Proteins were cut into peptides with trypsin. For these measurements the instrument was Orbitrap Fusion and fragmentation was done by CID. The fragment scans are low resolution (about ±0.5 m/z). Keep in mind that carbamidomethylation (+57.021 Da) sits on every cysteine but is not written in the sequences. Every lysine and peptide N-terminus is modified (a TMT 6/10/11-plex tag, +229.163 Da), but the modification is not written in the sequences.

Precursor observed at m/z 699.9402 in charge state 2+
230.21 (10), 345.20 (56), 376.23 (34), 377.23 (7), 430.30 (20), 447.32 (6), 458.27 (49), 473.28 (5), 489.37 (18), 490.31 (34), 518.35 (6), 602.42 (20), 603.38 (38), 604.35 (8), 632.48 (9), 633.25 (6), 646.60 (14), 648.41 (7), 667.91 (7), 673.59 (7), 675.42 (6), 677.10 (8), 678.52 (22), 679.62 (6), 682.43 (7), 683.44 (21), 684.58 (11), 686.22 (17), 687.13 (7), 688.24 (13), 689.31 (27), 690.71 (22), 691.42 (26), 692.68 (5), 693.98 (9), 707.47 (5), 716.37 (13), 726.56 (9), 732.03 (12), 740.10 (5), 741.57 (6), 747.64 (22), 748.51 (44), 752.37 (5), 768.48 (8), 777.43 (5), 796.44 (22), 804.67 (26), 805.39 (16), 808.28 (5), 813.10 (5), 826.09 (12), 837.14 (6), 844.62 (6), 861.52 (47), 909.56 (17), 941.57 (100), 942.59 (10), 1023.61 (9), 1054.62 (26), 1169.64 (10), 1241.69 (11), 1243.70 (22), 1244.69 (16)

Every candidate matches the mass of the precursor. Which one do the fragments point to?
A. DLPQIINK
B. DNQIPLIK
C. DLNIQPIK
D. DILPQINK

It is A, DLPQIINK. Compare the matched b and y ions: 13 for A, 6 for B, 8 for C and 10 for D.

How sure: secure
Fragment matches: b_1 345.20, y_1 376.23, y_1 13C 377.23, a_2 430.30, b_2 458.27, y_2-NH3 473.28, y_2 490.31, y_3 603.38, y_3 13C 604.35, b_4 683.44, b_4 13C 684.58, y_4 716.37, a_5 768.48, b_5 796.44, y_5 844.62, b_6 909.56, y_6 941.57, y_6 13C 942.59, b_7 1023.61, y_7 1054.62